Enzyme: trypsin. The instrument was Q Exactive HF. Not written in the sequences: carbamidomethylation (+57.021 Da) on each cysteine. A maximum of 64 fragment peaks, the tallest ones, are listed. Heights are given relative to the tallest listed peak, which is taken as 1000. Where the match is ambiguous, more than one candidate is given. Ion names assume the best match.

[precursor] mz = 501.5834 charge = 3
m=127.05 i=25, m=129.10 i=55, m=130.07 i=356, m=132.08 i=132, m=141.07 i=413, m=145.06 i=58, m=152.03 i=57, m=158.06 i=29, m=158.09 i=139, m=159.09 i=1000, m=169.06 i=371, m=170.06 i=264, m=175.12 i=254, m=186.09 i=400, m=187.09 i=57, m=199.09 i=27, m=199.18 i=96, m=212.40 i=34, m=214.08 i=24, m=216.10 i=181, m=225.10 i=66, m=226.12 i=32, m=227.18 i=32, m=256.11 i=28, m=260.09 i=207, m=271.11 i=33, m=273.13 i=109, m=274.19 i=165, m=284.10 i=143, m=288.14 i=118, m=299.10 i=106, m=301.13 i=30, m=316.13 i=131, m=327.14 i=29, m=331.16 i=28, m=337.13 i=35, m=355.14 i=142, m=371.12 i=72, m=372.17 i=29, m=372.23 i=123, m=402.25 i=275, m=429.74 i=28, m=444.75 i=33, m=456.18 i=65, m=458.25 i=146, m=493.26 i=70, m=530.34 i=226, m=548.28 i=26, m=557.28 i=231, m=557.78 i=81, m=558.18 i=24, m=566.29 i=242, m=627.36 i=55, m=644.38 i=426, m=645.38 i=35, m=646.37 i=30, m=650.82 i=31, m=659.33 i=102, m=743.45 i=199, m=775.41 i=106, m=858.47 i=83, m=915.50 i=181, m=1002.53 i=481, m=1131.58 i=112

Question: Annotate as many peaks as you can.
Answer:
y1+ +R 175.12
y2+ +V 274.19
y3+ +Q 402.25
y4+ +K 530.34
y5+ +N 644.38
y6+ +V 743.45
y6++ 372.23
y7+ +D 858.47
y7++ 429.74
y8+ +G 915.50
y8++ 458.25
y9+ +S 1002.53
y10+ +E 1131.58
y10++ 566.29
y11++ +W 659.33
b2+ +AN 186.09
y5-NH3+ 627.36
y9-NH3++ 493.26
y10-H2O++ 557.28
y10-NH3++ 557.78
y11-NH3++ 650.82
b2-NH3+ 169.06
b3-NH3+ 355.14
a2+ 158.09
SG-H2O internal 127.05
SG internal 145.06
SGD internal 260.09
NW-CO internal 273.13
WE-CO internal 288.14
NW internal 301.13
WE internal 316.13
immonium W 159.09

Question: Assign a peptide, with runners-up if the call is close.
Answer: ANWESGDVNKQVR (0.99)

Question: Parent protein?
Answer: ATP synthase subunit alpha (atpA, A0A147ESU5, Microbacterium testaceum), residues 192 to 204 (not unique: other genes encoding it, 1).

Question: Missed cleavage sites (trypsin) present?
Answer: The sequence shows 1: after K10.